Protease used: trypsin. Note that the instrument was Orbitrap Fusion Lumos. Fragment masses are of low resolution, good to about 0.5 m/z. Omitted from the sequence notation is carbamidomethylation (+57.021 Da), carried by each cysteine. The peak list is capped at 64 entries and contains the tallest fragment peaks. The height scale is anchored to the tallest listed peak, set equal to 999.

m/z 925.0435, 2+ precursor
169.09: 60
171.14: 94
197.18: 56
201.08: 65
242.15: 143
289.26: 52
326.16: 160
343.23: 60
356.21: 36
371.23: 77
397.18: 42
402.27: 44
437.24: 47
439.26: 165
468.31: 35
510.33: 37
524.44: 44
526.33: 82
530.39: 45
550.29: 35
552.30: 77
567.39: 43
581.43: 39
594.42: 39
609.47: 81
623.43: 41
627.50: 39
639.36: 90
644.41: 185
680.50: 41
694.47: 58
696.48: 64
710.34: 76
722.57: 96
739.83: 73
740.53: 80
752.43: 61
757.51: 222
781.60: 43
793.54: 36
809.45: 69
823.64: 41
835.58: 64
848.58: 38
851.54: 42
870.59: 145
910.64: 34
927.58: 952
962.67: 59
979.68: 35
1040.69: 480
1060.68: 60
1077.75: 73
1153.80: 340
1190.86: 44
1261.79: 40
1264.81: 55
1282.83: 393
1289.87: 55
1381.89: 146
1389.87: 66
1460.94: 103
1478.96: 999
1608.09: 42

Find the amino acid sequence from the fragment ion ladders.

Precursor (2+) at m/z 925.0435: neutral mass 1848.072 Da.

The y series goes from the C-terminus, and its starting value is water plus a proton (19.018):
y? 289.26: +270.24 = a gap that fits N + R (order open)
y? 402.27: +113.01 = L/I
y? 530.39: +128.12 = K/Q
y? 644.41: +114.02 = N
y? 757.51: +113.10 = L/I
y? 870.59: +113.08 = L/I
y? 927.58: +56.99 = G
y? 1040.69: +113.11 = L/I
y? 1153.80: +113.11 = L/I
y? 1282.83: +129.03 = E
y? 1381.89: +99.06 = V
y? 1478.96: +97.07 = P
y? 1608.09: +129.13 = E
Difference between MH+ and the last y ion: 240.99 = a gap that fits K/Q + L/I (order open)

b series read N-terminus first; origin at a proton (1.007):
b2 171.14: +170.13 = a gap that fits A + V, or G + L/I (order open)
b3 242.15: +71.01 = A
b4 371.23: +129.08 = E
b5 468.31: +97.08 = P
b6 567.39: +99.08 = V
b7 696.48: +129.09 = E
b8 809.45: +112.97 = L/I
b10 979.68: +170.23 = a gap that fits A + V, or G + L/I (order open)

These singly charged ions give only part of the sequence: [170.13]AEPVELLGLLN(K/Q)L[270.24]. Read L as L or I.

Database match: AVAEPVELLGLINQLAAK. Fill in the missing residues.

170.13: AV, 170.106 by calculation
270.24: AAK, 270.169 by calculation
The peptide's calculated mass is 1848.072 Da.

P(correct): 0.99
Ion assignments: 171.14 is b2; 201.08 is y2-NH3; 242.15 is b3; 289.26 is y3; 343.23 is a4; 371.23 is b4; 402.27 is y4; 468.31 is b5; 530.39 is y5; 550.29 is b6-NH3; 567.39 is b6; 644.41 is y6; 696.48 is b7; 757.51 is y7; 781.60 is a8; 809.45 is b8; 870.59 is y8; 910.64 is y9-NH3; 927.58 is y9; 979.68 is b10; 1040.69 is y10; 1153.80 is y11; 1264.81 is y12-H2O; 1282.83 is y12; 1381.89 is y13; 1460.94 is y14-H2O; 1478.96 is y14; 1608.09 is y15